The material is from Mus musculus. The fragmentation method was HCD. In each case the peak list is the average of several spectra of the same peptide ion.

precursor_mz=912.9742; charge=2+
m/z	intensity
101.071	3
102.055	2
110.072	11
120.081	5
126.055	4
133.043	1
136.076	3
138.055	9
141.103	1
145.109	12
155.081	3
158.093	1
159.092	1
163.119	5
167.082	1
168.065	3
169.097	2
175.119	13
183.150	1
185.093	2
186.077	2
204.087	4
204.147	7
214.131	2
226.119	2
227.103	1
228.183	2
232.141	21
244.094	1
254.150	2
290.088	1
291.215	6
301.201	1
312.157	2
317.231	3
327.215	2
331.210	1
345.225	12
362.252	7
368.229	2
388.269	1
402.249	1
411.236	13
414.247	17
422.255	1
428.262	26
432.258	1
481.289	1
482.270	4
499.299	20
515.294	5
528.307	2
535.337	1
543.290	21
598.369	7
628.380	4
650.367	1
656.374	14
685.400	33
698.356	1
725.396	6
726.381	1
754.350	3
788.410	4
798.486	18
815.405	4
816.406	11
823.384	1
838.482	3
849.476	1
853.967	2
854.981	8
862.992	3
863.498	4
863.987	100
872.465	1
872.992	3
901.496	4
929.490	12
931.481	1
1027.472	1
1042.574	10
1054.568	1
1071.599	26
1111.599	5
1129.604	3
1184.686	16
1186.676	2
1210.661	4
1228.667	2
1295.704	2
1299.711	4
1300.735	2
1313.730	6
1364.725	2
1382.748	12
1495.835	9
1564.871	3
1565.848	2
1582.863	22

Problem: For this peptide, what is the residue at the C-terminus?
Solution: The residue is arginine (R).

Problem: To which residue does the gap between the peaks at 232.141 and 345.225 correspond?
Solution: The difference is 113.084, which corresponds to leucine or isoleucine (L/I), residue mass 113.084.

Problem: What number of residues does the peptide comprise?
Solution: It has 15 residues.

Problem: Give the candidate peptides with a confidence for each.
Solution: (+144.10)-SLS(+79.97)ELC(+57.02)LISVAPGVR
Conf.: near certain

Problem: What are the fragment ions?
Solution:
  102.06 immonium E
  133.04 immonium C(cam)
  141.10 int. AP-28
  145.11 intact tag
  155.08 int. PG
  158.09 y1-17
  169.10 int. AP
  175.12 y1
  204.15 a1
  226.12 int. APG
  232.14 b1
  254.15 int. PGV
  317.23 a2
  327.22 b2-18
  331.21 y3
  345.23 b2
  411.24 y4-17
  414.25 b3-98
  428.26 y4
  482.27 y5-17
  499.30 y5
  543.29 b4-98
  598.37 y6
  656.37 b5-98
  685.40 y7
  754.35 b5
  788.41 y14-18(2+)
  798.49 y8
  816.41 b6-98
  863.99 parent-98(2+)
  929.49 b7-98
  1027.47 b7
  1042.57 b8-98
  1054.57 y10-17
  1071.60 y10
  1129.60 b9-98
  1184.69 y11
  1228.67 b10-98
  1295.70 y12-18
  1299.71 b11-98
  1300.74 b11-98 iso1
  1313.73 y12
  1382.75 y13-98
  1495.84 y14-98

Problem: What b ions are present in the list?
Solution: b1, b2, b5 and b7.

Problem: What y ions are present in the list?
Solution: y1, y3, y4, y5, y6, y7, y8, y10, y11 and y12.